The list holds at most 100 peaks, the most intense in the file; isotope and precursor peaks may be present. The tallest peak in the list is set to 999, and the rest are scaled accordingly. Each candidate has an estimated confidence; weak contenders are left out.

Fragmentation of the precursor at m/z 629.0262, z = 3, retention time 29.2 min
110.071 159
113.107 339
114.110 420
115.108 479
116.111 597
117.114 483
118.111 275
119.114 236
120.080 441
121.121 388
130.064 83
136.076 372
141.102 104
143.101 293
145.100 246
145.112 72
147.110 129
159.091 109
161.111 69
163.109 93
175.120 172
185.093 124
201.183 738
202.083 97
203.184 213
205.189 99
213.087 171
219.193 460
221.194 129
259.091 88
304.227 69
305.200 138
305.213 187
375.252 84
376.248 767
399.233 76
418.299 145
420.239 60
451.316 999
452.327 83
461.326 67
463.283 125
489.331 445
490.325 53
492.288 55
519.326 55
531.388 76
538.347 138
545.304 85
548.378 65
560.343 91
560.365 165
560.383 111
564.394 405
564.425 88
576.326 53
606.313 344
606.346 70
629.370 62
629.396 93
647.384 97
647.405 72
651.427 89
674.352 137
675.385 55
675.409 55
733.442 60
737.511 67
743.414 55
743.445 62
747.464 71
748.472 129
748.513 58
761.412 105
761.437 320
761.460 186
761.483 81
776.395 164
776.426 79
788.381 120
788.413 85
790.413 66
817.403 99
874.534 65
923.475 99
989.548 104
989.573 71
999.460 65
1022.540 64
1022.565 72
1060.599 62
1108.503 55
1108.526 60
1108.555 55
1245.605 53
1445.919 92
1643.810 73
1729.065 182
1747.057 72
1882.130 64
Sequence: [iTRAQ8plex]-AIASNIDANFLK[iTRAQ8plex] - 99%
Modifications: an iTRAQ 8-plex tag on the N-terminus and an iTRAQ 8-plex tag on K12 | Chemical formula: C71[13C]14H141N21[15N]2O24 | Calculated mass: 1884.0930 Da | Precursor mass error: -19.2 ppm | Matched intensity: 41% | Cleavages seen: 10 of 11 | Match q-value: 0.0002 | Precursor neutral mass: 1884.057 Da
Interpreted peaks: 113.107: reporter ion; 114.110: reporter ion; 115.108: reporter ion; 116.111: reporter ion; 117.114: reporter ion; 118.111: reporter ion; 119.114: reporter ion; 121.121: reporter ion; 305.213: intact tag; 376.248: b1; 451.316: y1; 489.331: b2; 560.365: b3; 564.394: y2; 647.405: b4; 743.445: b5-18; 761.437: b5; 874.534: b6; 989.548: b7; 1060.599: b8

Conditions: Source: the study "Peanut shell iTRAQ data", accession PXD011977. The material is from Arachis hypogaea. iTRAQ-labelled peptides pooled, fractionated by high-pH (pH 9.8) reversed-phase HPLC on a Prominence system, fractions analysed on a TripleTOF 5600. Sample details: run type: fraction series; material: shell; extract: high-pH reversed-phase peptide fraction; itraq channels: mixed treatment conditions. For digestion, trypsin was used. The peptides were measured on TripleTOF 5600.